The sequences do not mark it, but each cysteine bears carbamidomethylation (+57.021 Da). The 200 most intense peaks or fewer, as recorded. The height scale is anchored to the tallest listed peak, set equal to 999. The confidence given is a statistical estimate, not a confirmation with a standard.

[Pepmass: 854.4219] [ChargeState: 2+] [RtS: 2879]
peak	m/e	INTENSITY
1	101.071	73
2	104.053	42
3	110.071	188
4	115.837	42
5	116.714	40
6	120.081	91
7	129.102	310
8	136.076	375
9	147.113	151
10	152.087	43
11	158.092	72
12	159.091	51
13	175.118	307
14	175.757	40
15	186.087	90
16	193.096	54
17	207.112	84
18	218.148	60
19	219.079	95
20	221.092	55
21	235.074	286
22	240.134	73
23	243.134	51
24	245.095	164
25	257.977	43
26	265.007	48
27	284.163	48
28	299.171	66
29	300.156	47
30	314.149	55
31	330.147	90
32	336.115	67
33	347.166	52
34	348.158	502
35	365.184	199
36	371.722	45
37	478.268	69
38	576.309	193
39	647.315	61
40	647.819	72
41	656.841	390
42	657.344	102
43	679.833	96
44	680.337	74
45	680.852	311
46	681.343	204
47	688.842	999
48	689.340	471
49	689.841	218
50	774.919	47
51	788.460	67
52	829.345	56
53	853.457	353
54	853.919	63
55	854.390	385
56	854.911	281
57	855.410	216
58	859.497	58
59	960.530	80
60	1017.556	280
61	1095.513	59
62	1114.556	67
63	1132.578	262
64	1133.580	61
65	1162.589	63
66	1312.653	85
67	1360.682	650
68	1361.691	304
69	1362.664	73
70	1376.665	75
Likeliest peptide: M[Oxidation]SIPMDGTAVITKGDR - secure
PTMs: oxidation on M1; Elemental formula: C70H122N20O25S2; Monoisotopic mass: 1706.8331 Da; Precursor mass error: -2.3 ppm; Intensity explained: 29%; Backbone bonds with an ion: 7 of 15; Source protein: Calicin (CCIN, Q13939); Observed mass: 1706.829 Da; Residues the ladder does not order: M1-S2, P4-T8, V10-I11, T12-K13, G14-D15
What each peak is:
175.12: y1
347.17: y3
576.31: y5
788.46: y7
859.50: y8
1360.68: y13
680.85: y13++
235.07: b2
348.16: b3
681.34: b13++
158.09: y1-NH3
330.15: b3-H2O
104.05: imm(M)
1361.69: y13 13C

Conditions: The sample is from Homo sapiens. The proteins underwent trypsin digestion. Dissociation method: HCD.